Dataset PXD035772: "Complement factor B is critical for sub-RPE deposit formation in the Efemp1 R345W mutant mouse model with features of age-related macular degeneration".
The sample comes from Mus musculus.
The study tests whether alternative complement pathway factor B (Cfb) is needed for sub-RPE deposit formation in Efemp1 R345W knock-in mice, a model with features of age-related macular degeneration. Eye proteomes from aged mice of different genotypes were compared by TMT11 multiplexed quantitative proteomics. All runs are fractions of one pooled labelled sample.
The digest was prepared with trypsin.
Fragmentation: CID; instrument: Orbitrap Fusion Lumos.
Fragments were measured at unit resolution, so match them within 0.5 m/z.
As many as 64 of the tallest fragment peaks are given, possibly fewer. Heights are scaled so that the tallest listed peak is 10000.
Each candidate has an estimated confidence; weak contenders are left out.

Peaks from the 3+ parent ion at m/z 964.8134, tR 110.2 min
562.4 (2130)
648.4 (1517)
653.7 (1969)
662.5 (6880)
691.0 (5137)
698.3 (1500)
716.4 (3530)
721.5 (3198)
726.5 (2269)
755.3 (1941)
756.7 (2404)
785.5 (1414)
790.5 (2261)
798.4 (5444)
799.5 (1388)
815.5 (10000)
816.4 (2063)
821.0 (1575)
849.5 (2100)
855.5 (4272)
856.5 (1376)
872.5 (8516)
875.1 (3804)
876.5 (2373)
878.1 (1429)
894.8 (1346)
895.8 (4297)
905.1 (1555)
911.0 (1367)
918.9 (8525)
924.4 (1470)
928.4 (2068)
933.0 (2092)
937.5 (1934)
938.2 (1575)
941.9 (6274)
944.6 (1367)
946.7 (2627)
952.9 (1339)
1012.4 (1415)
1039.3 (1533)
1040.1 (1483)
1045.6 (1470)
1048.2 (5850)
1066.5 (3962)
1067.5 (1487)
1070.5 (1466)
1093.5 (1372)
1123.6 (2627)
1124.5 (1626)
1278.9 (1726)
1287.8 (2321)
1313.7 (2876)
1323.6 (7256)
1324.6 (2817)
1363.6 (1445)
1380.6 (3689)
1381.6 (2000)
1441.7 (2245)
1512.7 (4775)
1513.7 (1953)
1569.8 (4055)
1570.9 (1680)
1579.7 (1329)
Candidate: unassigned